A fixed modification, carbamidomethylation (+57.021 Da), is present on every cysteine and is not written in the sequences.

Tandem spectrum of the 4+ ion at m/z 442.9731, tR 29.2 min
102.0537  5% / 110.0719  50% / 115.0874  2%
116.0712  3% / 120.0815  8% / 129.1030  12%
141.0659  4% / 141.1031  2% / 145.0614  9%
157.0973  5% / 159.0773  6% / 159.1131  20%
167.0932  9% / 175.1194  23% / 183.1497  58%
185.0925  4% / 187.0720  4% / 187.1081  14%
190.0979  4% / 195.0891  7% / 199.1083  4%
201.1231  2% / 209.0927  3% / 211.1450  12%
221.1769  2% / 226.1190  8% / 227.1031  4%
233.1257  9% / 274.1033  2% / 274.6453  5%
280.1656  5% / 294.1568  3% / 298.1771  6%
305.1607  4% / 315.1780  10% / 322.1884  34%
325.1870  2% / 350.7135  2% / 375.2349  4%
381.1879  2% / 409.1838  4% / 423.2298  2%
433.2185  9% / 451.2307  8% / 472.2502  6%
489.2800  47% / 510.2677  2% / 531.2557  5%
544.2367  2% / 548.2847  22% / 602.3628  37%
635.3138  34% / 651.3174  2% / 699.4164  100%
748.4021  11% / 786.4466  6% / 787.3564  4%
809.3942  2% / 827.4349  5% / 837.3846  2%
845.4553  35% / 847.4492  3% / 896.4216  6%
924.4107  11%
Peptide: SGENKDVGHPISPEFR (99%)
Elemental formula: C76H117N23O26 | Precursor error: +5.2 ppm | Matched intensity: 44% | Bond coverage: 10 of 15 | Source protein: Putative septation protein SpoVG (spoVG, A0A0B7GSD7) | Location: 54-69 | Observed mass: 1767.863 Da
Ions assigned: 102.0537 is immonium E, 110.0719 is immonium H, 120.0815 is immonium F, 145.0614 is b2, 175.1194 is y1, 226.1190 is y3^2+, 274.1033 is b3, 274.6453 is y4^2+, 280.1656 is int PIS-18, 294.1568 is int VGH, 298.1771 is int PIS, 305.1607 is y2-17, 322.1884 is y2, 409.1838 is int DVGH, 423.2298 is y7^2+, 433.2185 is y3-18, 451.2307 is y3, 531.2557 is y4-17, 548.2847 is y4, 635.3138 is y5, 651.3174 is b13-17^2+, 748.4021 is y6, 787.3564 is b8, 827.4349 is y7-18, 845.4553 is y7, 896.4216 is a9, 924.4107 is b9
Probable co-eluting peptide: VSPLNTVR [z=2] - 187.1081 is b2, 375.2349 is y3, 489.2800 is y4, 602.3628 is y5, 699.4164 is y6, 786.4466 is y7

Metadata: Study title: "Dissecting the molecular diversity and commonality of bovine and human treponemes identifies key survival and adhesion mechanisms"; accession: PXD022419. Cell pellets lysed in SDS/DTT with heating and sonication, FASP digestion with trypsin, desalted; nanoLC on a 50 cm C18 column with a 90 min gradient; Q Exactive data-dependent top-10 HCD. The sample: material: cell pellet. Peptides were produced with trypsin as the protease. Mass spectrometer: Q Exactive.